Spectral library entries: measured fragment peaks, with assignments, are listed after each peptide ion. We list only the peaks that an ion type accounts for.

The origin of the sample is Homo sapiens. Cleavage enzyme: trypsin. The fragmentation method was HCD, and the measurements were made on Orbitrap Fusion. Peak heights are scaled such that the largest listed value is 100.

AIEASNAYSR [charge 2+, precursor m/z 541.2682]
136.075 : 24 [imm Y]; 157.134 : 100 [a2]; 175.119 : 17 [y1]; 185.128 : 43 [b2]; 262.153 : 18 [y2];
408.189 : 18 [y3-NH3]; 610.295 : 23 [y5]; 697.327 : 44 [y6]; 768.362 : 43 [y7]; 879.399 : 19 [y8-H2O];
897.407 : 93 [y8]
ID confidence: 0.99